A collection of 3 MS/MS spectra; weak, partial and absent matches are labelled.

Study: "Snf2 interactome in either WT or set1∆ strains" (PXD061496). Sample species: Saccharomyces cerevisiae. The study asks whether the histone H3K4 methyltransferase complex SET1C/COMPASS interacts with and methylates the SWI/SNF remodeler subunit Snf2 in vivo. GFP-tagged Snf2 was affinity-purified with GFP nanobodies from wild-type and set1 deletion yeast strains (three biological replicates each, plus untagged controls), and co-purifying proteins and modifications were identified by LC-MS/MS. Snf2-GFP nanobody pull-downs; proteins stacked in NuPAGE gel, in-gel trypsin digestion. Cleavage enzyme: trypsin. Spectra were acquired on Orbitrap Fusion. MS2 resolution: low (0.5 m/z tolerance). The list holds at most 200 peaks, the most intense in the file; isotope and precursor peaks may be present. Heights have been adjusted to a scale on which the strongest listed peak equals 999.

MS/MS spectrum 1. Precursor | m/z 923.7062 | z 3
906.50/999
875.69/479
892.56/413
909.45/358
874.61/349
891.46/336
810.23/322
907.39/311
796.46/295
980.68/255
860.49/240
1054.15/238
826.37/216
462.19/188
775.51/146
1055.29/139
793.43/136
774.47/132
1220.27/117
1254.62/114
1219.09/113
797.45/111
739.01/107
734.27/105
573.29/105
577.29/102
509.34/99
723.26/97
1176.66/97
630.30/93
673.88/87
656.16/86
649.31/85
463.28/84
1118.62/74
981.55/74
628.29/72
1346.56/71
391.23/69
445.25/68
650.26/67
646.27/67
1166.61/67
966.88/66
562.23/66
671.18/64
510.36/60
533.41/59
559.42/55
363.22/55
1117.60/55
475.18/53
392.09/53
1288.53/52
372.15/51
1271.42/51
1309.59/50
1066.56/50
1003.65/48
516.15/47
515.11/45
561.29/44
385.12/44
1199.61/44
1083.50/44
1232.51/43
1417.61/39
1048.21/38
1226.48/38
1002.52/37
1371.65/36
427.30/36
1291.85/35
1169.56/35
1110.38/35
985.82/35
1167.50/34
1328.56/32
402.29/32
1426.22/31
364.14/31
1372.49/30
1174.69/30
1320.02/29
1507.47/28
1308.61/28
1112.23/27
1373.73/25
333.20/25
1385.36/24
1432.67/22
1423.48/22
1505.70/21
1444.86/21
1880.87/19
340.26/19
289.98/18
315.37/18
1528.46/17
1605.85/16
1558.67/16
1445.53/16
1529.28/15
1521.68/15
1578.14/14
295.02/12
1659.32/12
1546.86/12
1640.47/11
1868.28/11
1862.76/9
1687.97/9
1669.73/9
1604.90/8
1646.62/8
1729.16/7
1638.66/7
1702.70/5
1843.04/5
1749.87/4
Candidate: SSSASNEFVPNTSDNN(+0.98)NNSNN(+0.98)HNM(+15.99)R
P(correct): 35%
Could also be: SSSASNEFVPNTSDNN(+0.98)NNSN(+0.98)NHNM(+15.99)R (20%); SSSASNEFVPNTSDNNN(+0.98)NSNN(+0.98)HNM(+15.99)R (10%); SSSASNEFVPNTSDNN(+0.98)N(+0.98)NSNNHNM(+15.99)R (5%)
The doubt is over which residue is modified.
Assignments, taking the likeliest candidate:
333.20,b4
445.25,y7^2
516.15,b6-18
559.42,y9^2
573.29,y4
673.88,y11^2
793.43,b8-17
810.23,b8
891.46,b9-18
909.45,b9
980.68,y17^2
1054.15,y18^2
1117.60,y9
1118.62,y19^2
1219.09,y21^2
1232.51,y10
1254.62,y22^2
1308.61,b13
1328.56,y11-18
1346.56,y11
1423.48,b14
1880.87,b18

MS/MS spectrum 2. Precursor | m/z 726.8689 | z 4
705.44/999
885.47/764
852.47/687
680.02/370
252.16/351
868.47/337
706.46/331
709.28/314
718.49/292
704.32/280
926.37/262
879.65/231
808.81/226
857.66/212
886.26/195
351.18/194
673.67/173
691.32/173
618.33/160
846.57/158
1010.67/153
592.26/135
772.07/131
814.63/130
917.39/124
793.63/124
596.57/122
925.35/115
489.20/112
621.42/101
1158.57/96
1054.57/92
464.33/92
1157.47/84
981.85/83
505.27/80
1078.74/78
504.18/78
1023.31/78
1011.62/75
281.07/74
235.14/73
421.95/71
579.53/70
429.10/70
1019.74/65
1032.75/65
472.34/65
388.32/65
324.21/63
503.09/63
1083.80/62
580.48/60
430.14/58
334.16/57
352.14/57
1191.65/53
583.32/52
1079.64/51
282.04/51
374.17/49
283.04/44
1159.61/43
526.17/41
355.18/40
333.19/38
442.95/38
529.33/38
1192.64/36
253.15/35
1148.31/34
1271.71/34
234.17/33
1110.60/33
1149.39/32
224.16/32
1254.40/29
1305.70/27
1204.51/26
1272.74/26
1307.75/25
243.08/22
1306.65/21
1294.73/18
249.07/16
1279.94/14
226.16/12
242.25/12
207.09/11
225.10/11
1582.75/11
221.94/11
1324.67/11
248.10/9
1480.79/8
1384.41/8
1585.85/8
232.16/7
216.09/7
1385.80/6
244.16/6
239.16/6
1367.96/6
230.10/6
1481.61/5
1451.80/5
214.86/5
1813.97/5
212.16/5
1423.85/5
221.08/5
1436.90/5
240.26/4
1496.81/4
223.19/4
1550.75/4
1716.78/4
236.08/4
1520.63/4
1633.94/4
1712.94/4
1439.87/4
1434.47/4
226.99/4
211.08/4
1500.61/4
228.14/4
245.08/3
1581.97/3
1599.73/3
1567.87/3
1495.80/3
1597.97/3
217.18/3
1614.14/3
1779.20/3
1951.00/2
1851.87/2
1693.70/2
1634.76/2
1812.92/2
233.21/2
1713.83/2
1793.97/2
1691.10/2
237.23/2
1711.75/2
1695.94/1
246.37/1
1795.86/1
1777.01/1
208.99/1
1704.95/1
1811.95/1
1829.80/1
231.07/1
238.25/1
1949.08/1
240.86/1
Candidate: GH(+57.02)VLQFEWHQNSLLTNTHPNFLSK
P(correct): 70%
Could also be: none
Assignments:
224.16,a2
252.16,b2
333.19,b3-18
351.18,b3
352.14,b3 iso1
421.95,y7^2
464.33,b4
472.34,y8^2
592.26,b5
596.57,b9^2
680.02,y17^3
705.44,y6
706.46,y6 iso1
772.07,y19^3
793.63,y14^2
814.63,y20^3
852.47,y21^3
857.66,y15^2
868.47,b7
885.47,y22^3
926.37,y16^2 or y8-17
981.85,b16^2
1054.57,b8
1083.80,y18^2
1157.47,y19^2
1158.57,y10
1159.61,y10 iso1
1191.65,b9
1192.64,b9 iso1
1271.71,y11
1272.74,y11 iso1

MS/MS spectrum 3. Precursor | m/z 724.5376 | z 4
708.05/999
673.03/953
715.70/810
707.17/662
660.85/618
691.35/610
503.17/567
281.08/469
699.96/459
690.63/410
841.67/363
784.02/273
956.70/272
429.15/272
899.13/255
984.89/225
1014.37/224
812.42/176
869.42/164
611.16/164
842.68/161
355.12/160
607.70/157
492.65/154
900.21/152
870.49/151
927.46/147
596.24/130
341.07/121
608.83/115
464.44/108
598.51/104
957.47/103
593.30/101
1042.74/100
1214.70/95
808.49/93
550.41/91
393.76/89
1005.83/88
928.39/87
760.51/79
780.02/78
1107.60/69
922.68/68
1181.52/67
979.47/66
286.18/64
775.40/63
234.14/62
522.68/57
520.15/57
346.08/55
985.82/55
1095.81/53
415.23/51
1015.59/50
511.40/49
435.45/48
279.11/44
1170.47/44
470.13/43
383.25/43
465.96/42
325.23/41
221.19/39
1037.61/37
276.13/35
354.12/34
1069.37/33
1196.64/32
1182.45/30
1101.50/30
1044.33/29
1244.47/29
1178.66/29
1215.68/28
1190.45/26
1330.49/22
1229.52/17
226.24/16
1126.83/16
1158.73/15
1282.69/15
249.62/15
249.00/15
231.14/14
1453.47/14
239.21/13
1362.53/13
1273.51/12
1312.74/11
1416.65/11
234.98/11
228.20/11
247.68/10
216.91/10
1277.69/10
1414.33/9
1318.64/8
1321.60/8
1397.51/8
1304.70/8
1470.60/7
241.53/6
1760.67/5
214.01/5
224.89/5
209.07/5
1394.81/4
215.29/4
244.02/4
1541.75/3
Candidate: M(+15.99)KDEEYDD(+57.02)DDDNSNVDYYNVAHR
P(correct): 35%
Could also be: M(+15.99)KDEE(+57.02)YDDDDDNSNVDYYNVAHR (20%); M(+15.99)KDEEYD(+57.02)DDDDNSNVDYYNVAHR (5%)
The doubt is over which residue is modified.
Assignments, taking the likeliest candidate:
276.13,b2
325.23,b5^2
383.25,y3
464.44,b7^2
503.17,b4-17
520.15,b4
550.41,b8^2
596.24,y5
607.70,b9^2
780.02,b12^2
784.02,y13^2
812.42,b6
841.67,y14^2
899.13,y15^2
927.46,b7
928.39,b7 iso1
984.89,y16^2
1037.61,y8
1042.74,y17^2